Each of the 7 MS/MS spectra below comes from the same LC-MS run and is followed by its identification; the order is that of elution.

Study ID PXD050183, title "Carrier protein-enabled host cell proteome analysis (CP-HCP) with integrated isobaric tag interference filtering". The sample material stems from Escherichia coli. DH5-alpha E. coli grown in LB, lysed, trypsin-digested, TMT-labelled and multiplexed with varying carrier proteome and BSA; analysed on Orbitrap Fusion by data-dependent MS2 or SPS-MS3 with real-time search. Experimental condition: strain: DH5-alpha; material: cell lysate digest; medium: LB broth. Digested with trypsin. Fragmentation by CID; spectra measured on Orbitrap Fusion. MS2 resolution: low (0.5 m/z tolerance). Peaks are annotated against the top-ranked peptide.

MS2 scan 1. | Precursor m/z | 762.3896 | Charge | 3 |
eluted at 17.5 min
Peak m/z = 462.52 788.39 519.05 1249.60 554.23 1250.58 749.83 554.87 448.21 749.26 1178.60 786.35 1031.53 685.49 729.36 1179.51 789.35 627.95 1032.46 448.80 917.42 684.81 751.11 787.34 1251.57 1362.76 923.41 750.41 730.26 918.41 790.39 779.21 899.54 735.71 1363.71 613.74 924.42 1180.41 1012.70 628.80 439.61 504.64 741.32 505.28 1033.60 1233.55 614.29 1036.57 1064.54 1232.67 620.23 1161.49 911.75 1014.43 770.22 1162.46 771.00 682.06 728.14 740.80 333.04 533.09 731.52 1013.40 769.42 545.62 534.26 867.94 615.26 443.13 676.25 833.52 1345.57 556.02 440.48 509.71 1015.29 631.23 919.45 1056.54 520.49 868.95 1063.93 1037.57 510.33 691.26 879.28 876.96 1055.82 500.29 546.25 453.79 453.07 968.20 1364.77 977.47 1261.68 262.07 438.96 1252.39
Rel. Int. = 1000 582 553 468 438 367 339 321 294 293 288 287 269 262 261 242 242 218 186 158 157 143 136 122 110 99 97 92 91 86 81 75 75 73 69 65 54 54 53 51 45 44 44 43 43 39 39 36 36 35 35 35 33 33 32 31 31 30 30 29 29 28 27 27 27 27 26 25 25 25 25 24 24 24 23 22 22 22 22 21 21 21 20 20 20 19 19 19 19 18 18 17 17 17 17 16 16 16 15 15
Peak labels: {"y6": 620.23, "y8": 788.39, "y9": 917.42, "y10": 1031.53, "y11": 1178.60, "y12": 1249.60, "y13": 1362.76, "y13²⁺": 682.06, "b4": 500.29, "b5": 614.29, "b6": 729.36, "b7": 786.35, "b8": 923.41, "b8²⁺": 462.52, "b9": 1036.57, "b9²⁺": 519.05, "b10²⁺": 554.23, "b11²⁺": 627.95, "b12²⁺": 684.81, "b13²⁺": 749.83, "b15²⁺": 833.52, "y9-H2O": 899.54, "y10-NH3": 1014.43, "b6 isotope": 730.26, "b7 isotope": 787.34, "y8 isotope": 789.35, "y9 isotope": 918.41, "b8 isotope": 924.42, "y10-NH3 isotope": 1015.29, "y10 isotope": 1032.46, "b9 isotope": 1037.57, "y11 isotope": 1179.51, "y12 isotope": 1250.58, "y13 isotope": 1363.71}
Suggested sequence: [TMT6plex]-GGVGNDGHIAFNEPASSLASR (prob. 99%)

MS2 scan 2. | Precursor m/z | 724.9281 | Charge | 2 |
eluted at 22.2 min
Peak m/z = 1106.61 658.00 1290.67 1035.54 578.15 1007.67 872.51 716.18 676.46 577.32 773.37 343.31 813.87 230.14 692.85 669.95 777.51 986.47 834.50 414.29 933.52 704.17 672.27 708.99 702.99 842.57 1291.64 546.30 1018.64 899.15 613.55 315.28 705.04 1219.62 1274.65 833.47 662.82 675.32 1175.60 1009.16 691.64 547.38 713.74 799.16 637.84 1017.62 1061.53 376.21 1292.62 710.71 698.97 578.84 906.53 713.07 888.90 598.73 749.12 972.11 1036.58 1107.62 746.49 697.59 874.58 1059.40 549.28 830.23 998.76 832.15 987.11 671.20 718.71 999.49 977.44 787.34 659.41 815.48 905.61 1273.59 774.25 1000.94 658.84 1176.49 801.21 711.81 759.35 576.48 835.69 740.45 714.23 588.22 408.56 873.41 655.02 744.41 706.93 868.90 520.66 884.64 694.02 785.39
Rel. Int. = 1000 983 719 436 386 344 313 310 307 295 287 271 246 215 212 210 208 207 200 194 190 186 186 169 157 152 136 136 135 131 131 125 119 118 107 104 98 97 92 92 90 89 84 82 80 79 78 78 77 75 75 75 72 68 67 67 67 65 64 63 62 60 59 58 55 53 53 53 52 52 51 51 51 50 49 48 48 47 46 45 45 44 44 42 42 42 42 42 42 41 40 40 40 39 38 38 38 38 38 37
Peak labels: {"y6": 672.27, "y7": 773.37, "y8": 872.51, "y9": 1035.54, "y10": 1106.61, "b1": 343.31, "b2": 414.29, "b3": 577.32, "b4": 676.46, "b5": 777.51, "b6": 834.50, "b7": 933.52, "b8": 1061.53, "b9": 1175.60, "b10": 1274.65, "y9-H2O": 1017.62, "a1": 315.28, "a3": 549.28, "a7": 905.61, "precursor-H2O²⁺": 716.18, "y7 isotope": 774.25, "b6 isotope": 835.69, "y8 isotope": 873.41, "y9 isotope": 1036.58, "y10 isotope": 1107.62, "b9 isotope": 1176.49}
Suggested sequence: [TMT6plex]-IAYVTGVQNVR (prob. 99%)

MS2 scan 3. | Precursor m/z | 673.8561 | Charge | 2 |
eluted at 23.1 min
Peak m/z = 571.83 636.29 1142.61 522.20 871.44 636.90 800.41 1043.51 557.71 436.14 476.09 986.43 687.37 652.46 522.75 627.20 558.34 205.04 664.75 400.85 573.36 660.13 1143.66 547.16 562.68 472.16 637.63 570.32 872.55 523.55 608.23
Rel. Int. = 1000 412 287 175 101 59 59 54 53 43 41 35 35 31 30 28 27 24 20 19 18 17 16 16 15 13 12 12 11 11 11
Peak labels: {"y2": 205.04, "y5": 476.09, "b4": 558.34, "b5": 687.37, "b6": 800.41, "b7": 871.44, "b8": 986.43, "b9": 1043.51, "b10": 1142.61, "precursor-H2O²⁺": 664.75, "b7 isotope": 872.55, "b10 isotope": 1143.66}
Suggested sequence: [TMT6plex]-GATVELADGVEG (prob. 99%)

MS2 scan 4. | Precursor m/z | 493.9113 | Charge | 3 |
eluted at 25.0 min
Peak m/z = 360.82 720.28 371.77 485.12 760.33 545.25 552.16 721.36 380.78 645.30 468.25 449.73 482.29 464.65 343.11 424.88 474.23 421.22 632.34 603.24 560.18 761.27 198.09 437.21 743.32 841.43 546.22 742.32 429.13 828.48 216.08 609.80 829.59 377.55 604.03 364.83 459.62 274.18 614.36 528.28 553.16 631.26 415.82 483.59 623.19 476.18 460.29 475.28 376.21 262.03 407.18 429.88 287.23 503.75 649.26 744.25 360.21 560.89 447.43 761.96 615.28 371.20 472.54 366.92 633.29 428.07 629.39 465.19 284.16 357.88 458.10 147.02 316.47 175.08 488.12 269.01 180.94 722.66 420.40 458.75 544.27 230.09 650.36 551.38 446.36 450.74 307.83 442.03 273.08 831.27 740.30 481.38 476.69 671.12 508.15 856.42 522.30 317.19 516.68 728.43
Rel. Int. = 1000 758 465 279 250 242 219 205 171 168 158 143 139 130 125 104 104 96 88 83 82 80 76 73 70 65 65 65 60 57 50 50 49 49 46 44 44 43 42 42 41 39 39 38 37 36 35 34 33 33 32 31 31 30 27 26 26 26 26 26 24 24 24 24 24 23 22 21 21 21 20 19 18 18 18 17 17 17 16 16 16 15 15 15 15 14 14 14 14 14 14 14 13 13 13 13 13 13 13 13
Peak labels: {"y3": 437.21, "y4": 552.16, "y5": 623.19, "y6": 720.28, "y6²⁺": 360.82, "y7²⁺": 424.88, "y8²⁺": 468.25, "y9²⁺": 503.75, "y10²⁺": 560.18, "y11²⁺": 609.80, "b2": 262.03, "b4": 474.23, "b5": 545.25, "b6": 632.34, "b7": 760.33, "b7²⁺": 380.78, "b9²⁺": 464.65, "b3-H2O": 343.11, "b5-NH3": 528.28, "b7-H2O": 742.32, "b7-H2O²⁺": 371.77, "b4 isotope": 475.28, "b5 isotope": 546.22, "y4 isotope": 553.16, "b6 isotope": 633.29, "y6 isotope": 721.36, "b7 isotope": 761.27}
Suggested sequence: FNVLASQPADFDR (prob. 99%)

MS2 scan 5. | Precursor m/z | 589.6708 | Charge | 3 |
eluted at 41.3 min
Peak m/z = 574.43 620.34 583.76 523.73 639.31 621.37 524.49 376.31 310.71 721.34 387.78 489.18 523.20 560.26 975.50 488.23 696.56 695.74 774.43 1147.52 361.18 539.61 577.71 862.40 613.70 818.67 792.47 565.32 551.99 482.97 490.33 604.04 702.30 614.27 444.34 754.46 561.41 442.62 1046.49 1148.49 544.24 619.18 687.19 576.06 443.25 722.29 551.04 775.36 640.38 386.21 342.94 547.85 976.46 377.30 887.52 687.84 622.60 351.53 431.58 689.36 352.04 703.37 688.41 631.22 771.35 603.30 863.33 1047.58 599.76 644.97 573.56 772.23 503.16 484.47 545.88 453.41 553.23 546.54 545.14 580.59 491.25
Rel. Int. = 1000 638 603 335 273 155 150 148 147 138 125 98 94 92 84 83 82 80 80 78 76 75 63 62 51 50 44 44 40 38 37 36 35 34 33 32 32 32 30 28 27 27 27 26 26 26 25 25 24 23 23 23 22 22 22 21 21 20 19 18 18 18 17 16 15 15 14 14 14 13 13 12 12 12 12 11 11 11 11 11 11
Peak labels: {"y1": 376.31, "y2": 523.20, "y3": 620.34, "y3²⁺": 310.71, "y4": 721.34, "y4²⁺": 361.18, "y5": 792.47, "b4": 544.24, "b6": 702.30, "b7": 862.40, "b8": 975.50, "b8²⁺": 488.23, "b9": 1046.49, "b9²⁺": 523.73, "b10": 1147.52, "b10²⁺": 574.43, "b12²⁺": 696.56, "y5-H2O": 774.43, "y6-H2O": 887.52, "y8-NH3²⁺ or y8-H2O²⁺": 560.26, "precursor-H2O³⁺": 583.76, "y1 isotope": 377.30, "b4 isotope": 545.14, "y3 isotope": 621.37, "b6 isotope": 703.37, "y4 isotope": 722.29, "b7 isotope": 863.33, "b8 isotope": 976.46, "b9 isotope": 1047.58, "b10 isotope": 1148.49}
Suggested sequence: [TMT6plex]-ASGVSAC[Carbamidomethyl]LATPFK[TMT6plex] (prob. 99%)

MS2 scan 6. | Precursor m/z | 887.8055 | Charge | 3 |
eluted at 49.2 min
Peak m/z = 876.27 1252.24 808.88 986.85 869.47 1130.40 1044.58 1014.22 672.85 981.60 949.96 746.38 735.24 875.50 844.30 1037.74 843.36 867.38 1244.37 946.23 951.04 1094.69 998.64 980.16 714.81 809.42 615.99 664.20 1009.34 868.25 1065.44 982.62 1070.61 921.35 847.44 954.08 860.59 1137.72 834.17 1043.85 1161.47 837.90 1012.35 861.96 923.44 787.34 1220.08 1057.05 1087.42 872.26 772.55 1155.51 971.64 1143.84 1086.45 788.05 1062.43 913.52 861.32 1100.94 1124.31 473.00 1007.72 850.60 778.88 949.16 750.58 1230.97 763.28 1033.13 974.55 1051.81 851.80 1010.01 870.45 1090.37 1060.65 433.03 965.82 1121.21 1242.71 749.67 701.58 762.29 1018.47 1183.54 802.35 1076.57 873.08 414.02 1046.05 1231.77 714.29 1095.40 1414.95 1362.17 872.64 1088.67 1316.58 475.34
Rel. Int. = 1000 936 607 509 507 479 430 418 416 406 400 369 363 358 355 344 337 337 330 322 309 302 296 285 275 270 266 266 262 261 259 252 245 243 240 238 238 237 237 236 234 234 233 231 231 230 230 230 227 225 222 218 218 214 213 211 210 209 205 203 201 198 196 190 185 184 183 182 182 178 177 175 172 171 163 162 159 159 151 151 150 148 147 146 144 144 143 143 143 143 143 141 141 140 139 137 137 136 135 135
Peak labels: {"y5": 746.38, "y6": 860.59, "y7": 974.55, "y8": 1087.42, "y10": 1316.58, "y12²⁺": 772.55, "y15²⁺": 949.96, "b6": 762.29, "b10²⁺": 615.99, "b11²⁺": 672.85, "b13²⁺": 787.34, "b14²⁺": 844.30, "b17²⁺": 986.85, "b19²⁺": 1094.69}
Suggested sequence: [TMT6plex]-GSMASVAFHLNTQLNNGESPK[TMT6plex] with an M+1 precursor (prob. 98%)

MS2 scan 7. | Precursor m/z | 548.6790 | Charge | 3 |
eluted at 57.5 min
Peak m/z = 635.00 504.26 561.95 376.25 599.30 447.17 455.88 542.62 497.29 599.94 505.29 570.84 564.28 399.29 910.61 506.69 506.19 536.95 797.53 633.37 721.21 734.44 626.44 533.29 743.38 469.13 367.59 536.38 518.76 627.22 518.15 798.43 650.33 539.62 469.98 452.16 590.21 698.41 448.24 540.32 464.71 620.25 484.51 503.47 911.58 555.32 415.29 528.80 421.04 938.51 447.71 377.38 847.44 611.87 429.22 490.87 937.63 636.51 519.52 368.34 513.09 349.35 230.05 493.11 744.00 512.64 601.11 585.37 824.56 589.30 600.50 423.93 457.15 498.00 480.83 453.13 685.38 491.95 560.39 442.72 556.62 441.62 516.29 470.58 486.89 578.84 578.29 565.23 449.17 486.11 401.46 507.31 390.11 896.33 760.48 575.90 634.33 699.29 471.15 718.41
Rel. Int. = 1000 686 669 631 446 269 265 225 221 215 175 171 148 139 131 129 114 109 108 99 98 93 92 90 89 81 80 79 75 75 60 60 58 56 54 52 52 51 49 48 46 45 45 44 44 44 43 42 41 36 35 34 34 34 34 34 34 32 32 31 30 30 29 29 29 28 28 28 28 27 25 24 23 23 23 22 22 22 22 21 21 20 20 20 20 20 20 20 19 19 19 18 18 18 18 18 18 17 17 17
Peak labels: {"y1": 376.25, "y3": 504.26, "y4": 633.37, "y5": 734.44, "y6": 847.44, "b4": 585.37, "b5": 698.41, "b6": 797.53, "b6²⁺": 399.29, "b7": 910.61, "b7²⁺": 455.88, "b8²⁺": 506.69, "b9²⁺": 570.84, "b10²⁺": 599.30, "b11²⁺": 635.00, "b8-H2O²⁺": 497.29, "b9-H2O²⁺": 561.95, "precursor-H2O³⁺": 542.62, "y1 isotope": 377.38, "y3 isotope": 505.29, "y4 isotope": 634.33, "b5 isotope": 699.29, "b6 isotope": 798.43, "b7 isotope": 911.58}
Suggested sequence: [TMT6plex]-LGANLVLTEGAK[TMT6plex] (prob. 99%)